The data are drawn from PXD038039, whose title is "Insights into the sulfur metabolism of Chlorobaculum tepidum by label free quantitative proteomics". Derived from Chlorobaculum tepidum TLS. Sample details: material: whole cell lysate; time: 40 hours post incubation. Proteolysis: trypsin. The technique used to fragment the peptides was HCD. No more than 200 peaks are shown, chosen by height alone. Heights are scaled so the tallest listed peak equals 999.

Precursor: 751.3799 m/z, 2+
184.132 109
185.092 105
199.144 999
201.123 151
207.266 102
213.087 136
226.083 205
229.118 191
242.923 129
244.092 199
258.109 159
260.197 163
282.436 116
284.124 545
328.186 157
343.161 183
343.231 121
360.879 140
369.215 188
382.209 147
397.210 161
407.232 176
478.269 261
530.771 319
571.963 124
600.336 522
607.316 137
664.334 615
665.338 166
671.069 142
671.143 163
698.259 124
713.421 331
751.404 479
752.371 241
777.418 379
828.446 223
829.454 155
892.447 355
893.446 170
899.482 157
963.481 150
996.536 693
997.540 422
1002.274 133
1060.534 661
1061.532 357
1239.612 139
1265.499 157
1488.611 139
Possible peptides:
1. VVENPADIGEAM[+15.9949]LK (prob. 99%)
Formula: C64H108N16O23S | Bond coverage: 11 of 13 | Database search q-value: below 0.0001 | Protein match: Succinate--CoA ligase [ADP-forming] subunit alpha (sucD, Q8KFQ3) | Location: 282-295 | Neutral mass: 1500.745 Da
Identified fragments:
b_2 199.144
internal-VE-CO 201.123
internal-EN-H2O 226.083
internal-VE 229.118
internal-EN 244.092
internal-GEA 258.109
y_2 260.197
internal-PAD 284.124
b_3 328.186
internal-VEN 343.161
y_3-CH4SO 343.231
internal-PADI 397.210
y_3 407.232
y_4 478.269
y_10(2+) 530.771
y_6-CH4SO 600.336
y_5 607.316
y_6 664.334
y_6 13C 665.338
y_7-CH4SO 713.421
y_7 777.418
y_8-CH4SO 828.446
y_8-CH4SO 13C 829.454
y_8 892.447
y_8 13C 893.446
y_9-CH4SO 899.482
y_9 963.481
y_10-CH4SO 996.536
y_10-CH4SO 13C 997.540
y_10 1060.534
y_10 13C 1061.532